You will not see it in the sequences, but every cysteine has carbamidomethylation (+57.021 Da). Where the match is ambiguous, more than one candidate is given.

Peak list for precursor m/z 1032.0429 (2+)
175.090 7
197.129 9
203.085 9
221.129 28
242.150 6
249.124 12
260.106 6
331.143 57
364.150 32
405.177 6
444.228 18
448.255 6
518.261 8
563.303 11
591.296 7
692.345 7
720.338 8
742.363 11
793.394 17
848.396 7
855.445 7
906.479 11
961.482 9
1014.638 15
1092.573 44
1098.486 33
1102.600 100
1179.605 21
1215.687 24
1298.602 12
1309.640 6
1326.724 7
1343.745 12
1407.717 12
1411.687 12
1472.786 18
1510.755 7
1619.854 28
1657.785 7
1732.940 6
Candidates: {"AMQIFEQLPVITESDITK": "confident, 99%"}
Modifications: none | Molecular formula: C92H151N21O30S | Intensity explained: 60% | Backbone bonds with an ion: 11 of 17 | Organism: Synechocystis sp. | Neutral mass: 2062.071 Da | Order not fixed by the main ion series: A1-M2, P9-V10, S14-K18
Peak assignments:
175.090  a2
197.129  int PV
203.085  b2
242.150  int QI
260.106  int MQ
331.143  b3
405.177  int FEQ
444.228  b4
518.261  int QIFE
563.303  y5
591.296  b5
692.345  y6
720.338  b6
793.394  y7
848.396  b7
906.479  y8
961.482  b8
1102.600  y10
1215.687  y11
1326.724  y12-NH3
1343.745  y12
1472.786  y13
1619.854  y14
1732.940  y15

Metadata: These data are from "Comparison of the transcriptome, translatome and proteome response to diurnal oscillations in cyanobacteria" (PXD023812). Source species: Synechocystis sp. PCC 6803 substr. GT-I. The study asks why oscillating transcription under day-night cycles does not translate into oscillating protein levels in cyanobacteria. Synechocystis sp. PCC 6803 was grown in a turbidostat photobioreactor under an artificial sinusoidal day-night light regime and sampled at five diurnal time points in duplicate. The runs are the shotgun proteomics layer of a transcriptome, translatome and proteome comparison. Recorded for this sample: strain: PCC 6803 substrain GT-I; material: cells; medium: BG-11; setting: turbidostat photobioreactor, artificial day-night light regime, 7% CO2. The peptides result from digestion with trypsin. Acquisition: HCD on Q Exactive HF.